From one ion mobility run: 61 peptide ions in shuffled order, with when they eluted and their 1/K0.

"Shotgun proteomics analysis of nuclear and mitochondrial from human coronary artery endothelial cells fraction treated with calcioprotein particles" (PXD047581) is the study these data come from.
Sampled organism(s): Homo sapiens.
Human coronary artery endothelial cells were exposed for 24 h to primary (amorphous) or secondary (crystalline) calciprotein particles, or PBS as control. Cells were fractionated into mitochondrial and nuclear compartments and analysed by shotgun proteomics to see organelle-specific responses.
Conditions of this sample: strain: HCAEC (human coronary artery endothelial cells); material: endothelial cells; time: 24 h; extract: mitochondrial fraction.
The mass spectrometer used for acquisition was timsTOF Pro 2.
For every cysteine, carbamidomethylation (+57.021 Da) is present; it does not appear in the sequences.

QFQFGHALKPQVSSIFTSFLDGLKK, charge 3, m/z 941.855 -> 1/K0 1.151, RT 48.3 min
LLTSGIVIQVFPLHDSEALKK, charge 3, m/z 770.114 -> 1/K0 1.008, RT 43.2 min
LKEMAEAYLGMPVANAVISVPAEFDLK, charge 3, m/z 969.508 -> 1/K0 1.020, RT 51.0 min
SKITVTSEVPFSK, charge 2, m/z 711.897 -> 1/K0 0.990, RT 21.4 min
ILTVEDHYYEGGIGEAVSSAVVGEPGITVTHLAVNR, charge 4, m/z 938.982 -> 1/K0 1.111, RT 45.2 min
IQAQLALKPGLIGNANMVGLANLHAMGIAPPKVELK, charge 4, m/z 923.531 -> 1/K0 1.131, RT 47.3 min
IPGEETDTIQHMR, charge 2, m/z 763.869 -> 1/K0 1.025, RT 15.5 min
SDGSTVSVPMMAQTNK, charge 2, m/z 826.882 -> 1/K0 1.031, RT 23.9 min
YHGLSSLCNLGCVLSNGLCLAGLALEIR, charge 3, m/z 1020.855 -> 1/K0 1.079, RT 53.5 min
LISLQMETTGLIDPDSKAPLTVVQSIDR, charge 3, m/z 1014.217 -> 1/K0 1.117, RT 49.0 min
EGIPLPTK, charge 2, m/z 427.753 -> 1/K0 0.761, RT 20.3 min
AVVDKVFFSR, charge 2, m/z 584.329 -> 1/K0 0.920, RT 23.3 min
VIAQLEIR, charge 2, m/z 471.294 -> 1/K0 0.830, RT 23.2 min
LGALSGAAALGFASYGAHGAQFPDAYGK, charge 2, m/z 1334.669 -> 1/K0 1.490, RT 42.5 min
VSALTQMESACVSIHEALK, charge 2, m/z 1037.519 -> 1/K0 1.321, RT 36.5 min
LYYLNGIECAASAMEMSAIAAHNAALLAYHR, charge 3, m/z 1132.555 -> 1/K0 1.196, RT 51.4 min
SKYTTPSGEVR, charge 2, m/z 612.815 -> 1/K0 0.909, RT 8.0 min
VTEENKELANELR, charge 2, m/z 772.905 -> 1/K0 1.030, RT 13.9 min
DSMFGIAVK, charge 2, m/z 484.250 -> 1/K0 0.809, RT 32.0 min
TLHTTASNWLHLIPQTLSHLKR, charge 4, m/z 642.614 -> 1/K0 0.892, RT 40.4 min
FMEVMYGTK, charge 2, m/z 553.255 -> 1/K0 0.871, RT 24.1 min
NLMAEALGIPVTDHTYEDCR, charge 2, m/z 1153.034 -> 1/K0 1.249, RT 38.8 min
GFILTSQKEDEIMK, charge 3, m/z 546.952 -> 1/K0 0.831, RT 26.4 min
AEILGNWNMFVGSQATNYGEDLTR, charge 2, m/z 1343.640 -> 1/K0 1.348, RT 48.5 min
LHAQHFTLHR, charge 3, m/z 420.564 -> 1/K0 0.722, RT 8.5 min
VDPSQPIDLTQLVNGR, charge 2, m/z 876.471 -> 1/K0 1.092, RT 42.3 min
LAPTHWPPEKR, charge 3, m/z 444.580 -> 1/K0 0.725, RT 11.1 min
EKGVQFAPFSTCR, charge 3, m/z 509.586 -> 1/K0 0.758, RT 22.2 min
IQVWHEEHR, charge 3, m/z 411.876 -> 1/K0 0.721, RT 9.1 min
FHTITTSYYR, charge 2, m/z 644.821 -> 1/K0 0.942, RT 15.4 min
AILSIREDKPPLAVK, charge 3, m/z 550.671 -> 1/K0 0.898, RT 25.1 min
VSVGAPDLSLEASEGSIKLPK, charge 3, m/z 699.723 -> 1/K0 0.974, RT 37.4 min
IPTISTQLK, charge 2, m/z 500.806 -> 1/K0 0.848, RT 22.5 min
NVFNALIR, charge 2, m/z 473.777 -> 1/K0 0.821, RT 31.6 min
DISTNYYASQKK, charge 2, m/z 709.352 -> 1/K0 1.011, RT 10.9 min
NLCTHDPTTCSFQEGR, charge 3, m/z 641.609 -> 1/K0 0.840, RT 14.0 min
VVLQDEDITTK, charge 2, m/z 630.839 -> 1/K0 0.921, RT 18.5 min
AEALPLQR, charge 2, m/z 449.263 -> 1/K0 0.800, RT 15.6 min
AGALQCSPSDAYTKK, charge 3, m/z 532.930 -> 1/K0 0.787, RT 10.5 min
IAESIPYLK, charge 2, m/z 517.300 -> 1/K0 0.841, RT 27.9 min
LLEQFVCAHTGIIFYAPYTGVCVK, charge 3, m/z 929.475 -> 1/K0 1.019, RT 48.6 min
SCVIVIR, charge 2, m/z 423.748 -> 1/K0 0.792, RT 17.8 min
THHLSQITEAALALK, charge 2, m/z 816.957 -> 1/K0 1.092, RT 23.5 min
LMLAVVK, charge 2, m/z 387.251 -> 1/K0 0.751, RT 24.6 min
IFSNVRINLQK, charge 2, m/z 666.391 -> 1/K0 1.007, RT 23.1 min
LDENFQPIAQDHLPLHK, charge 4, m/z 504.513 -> 1/K0 0.787, RT 28.4 min
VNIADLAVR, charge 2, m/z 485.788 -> 1/K0 0.818, RT 27.6 min
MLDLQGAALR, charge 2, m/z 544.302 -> 1/K0 0.871, RT 28.3 min
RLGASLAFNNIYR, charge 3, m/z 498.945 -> 1/K0 0.781, RT 27.8 min
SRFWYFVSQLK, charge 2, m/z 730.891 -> 1/K0 1.020, RT 37.8 min
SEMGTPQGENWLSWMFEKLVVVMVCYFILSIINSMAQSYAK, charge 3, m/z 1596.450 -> 1/K0 1.356, RT 54.8 min
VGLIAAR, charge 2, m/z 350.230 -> 1/K0 0.711, RT 14.1 min
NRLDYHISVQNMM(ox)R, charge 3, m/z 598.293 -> 1/K0 0.836, RT 18.9 min
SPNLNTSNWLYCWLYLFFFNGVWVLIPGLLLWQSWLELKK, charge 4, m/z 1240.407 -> 1/K0 1.336, RT 54.8 min
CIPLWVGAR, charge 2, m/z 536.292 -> 1/K0 0.844, RT 32.7 min
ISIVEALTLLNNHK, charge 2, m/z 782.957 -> 1/K0 1.099, RT 46.5 min
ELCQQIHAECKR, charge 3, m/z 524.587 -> 1/K0 0.800, RT 8.3 min
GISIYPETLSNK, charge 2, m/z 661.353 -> 1/K0 0.953, RT 28.0 min
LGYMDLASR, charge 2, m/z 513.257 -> 1/K0 0.854, RT 25.0 min
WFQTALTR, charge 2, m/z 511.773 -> 1/K0 0.840, RT 25.8 min
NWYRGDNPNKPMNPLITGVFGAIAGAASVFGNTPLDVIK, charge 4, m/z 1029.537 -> 1/K0 1.056, RT 54.2 min